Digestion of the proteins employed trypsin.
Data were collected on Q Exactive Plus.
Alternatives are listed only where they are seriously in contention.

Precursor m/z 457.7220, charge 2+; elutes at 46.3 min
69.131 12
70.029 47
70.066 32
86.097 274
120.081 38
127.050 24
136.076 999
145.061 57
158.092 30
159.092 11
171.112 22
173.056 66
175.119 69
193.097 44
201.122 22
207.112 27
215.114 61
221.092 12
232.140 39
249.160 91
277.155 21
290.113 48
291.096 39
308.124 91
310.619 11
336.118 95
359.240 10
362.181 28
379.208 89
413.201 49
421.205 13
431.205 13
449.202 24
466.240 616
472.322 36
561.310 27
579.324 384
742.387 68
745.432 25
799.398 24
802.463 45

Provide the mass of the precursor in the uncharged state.
Applying (m/z − 1.00728) × 2 yields 913.429 Da.

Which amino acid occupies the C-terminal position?
That is arginine (R).

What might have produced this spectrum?
1. N[Deamidated]GYLSFGR: secure

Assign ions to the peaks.
Imm-L/I (86.097), Imm-F (120.081), Imm-Y (136.076), a2 (145.061), y1-NH3 (158.092), b2 (173.056), y1 (175.119), GY-CO internal (193.097), LS internal (201.122), y2-NH3 (215.114), GY internal (221.092), y2 (232.140), YL-CO internal (249.160), YL internal (277.155), a3 (308.124), b3 (336.118), y3-NH3 (362.181), y3 (379.208), a4 (421.205), b4 (449.202), y4 (466.240), y5-H2O (561.310), y5 (579.324), y6 (742.387)

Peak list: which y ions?
y1, y2, y3, y4, y5 and y6.

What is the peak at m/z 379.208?
The peak at m/z 379.208 comes from y3, that is, the last 3 residues (FGR), charge 1+.

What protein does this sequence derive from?
IgGFc-binding protein (muc5acl.S, A0A8J0T7Q9), residues 2366 to 2373 (shared; other genes: 1).